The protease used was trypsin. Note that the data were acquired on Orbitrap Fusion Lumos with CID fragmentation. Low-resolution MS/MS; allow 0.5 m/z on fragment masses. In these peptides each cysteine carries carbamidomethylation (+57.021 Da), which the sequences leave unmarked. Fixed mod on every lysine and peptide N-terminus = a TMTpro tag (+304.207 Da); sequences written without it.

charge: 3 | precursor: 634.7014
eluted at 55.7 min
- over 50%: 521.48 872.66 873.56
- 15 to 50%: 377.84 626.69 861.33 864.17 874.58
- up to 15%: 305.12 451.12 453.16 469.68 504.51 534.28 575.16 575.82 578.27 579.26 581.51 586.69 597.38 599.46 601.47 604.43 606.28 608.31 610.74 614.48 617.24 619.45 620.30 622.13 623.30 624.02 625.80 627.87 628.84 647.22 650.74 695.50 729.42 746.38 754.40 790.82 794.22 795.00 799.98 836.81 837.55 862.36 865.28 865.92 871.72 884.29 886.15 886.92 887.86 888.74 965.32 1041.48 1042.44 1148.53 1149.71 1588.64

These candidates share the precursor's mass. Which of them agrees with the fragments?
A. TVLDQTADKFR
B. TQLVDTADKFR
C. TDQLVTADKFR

Candidate B. b and y ions matched to peaks: 8 for A, 13 for B and 9 for C.

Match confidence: 98%
Peak identities: 305.12 (y2-NH3); 377.84 (y3 2+); 521.48 (y6 2+); 534.28 (b2); 620.30 (y8-NH3 2+); 647.22 (b3); 729.42 (b4-NH3); 746.38 (b4); 754.40 (y3); 790.82 (b9 2+); 861.33 (b5); 862.36 (b5 13C); 864.17 (b10 2+); 1041.48 (y6); 1148.53 (b8); 1149.71 (b8 13C)